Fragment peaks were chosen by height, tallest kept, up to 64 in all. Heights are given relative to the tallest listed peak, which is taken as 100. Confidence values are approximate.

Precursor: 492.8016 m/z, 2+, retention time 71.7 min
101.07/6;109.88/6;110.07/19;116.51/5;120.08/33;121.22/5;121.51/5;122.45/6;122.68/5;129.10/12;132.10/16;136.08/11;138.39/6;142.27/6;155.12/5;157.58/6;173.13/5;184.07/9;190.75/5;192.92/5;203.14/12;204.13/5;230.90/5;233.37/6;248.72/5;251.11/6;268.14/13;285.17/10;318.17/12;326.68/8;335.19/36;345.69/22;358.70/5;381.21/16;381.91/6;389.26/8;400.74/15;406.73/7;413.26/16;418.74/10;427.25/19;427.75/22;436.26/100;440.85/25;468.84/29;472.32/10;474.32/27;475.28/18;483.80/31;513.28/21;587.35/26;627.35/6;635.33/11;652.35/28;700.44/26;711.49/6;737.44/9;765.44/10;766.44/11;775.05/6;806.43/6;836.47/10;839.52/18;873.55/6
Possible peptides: {"QRIDRLAL": "99%"}
Molecular formula: C42H77N15O12; Calculated mass: 983.5876 Da; Error: +1.0 ppm; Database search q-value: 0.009; Organism: Homo sapiens; Observed mass: 983.589 Da; Order not shown by the fragments: Q1-R2
Fragment matches:
101.07 a1
132.10 y1
203.14 y2
268.14 b2-NH3
285.17 b2
326.68 b5-NH3++
335.19 b5++
418.74 b7-NH3++
427.25 b7++
472.32 y4
483.80 precursor-H2O++
513.28 b4
587.35 y5
652.35 b5-NH3
700.44 y6
765.44 b6-NH3
836.47 b7-NH3
839.52 y7-NH3

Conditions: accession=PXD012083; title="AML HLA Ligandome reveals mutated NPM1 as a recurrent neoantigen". Sample from Homo sapiens. Sample conditions: material: peripheral blood mononuclear cells; clinical group: acute myeloid leukemia; extract: HLA-bound peptides (immunoprecipitation). The peptides went into the measurement without being digested by a protease. Ions fragmented via HCD.